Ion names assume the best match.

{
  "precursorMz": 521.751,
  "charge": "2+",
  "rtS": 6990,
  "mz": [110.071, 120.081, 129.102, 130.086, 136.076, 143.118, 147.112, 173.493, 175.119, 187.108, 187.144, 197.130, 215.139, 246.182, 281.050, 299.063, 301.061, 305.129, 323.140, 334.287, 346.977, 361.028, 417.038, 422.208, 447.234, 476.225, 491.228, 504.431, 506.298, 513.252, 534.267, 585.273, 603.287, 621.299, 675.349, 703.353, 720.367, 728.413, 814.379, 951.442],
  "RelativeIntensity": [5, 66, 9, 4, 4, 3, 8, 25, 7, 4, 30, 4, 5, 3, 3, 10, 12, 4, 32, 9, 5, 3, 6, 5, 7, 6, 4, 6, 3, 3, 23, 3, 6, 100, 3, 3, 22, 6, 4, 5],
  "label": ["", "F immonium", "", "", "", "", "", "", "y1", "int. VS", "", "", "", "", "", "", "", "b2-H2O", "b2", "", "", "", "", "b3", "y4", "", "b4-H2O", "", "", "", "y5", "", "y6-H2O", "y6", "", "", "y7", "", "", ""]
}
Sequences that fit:
#1 [Formyl]-FFVSSSQGR: 0.85
Modifications: formylation on the N-terminus; Molecular formula: C46H67N13O15; Theoretical neutral mass: 1041.4880 Da; Matched intensity: 59%; Backbone bonds with an ion: 5 of 8; Protein: Basigin (BSG, P35613); Organism: Homo sapiens; Residues whose order the peaks leave open: F1-F2, S6-G8

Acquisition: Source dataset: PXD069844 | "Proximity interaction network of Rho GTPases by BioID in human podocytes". Sample species: Homo sapiens. Conditions of this sample: material: immortalized podocytes, streptavidin pulldown; treatment: BioID bait Rac1; genotype: wild type. Protease used: trypsin. Instrument: Orbitrap Fusion.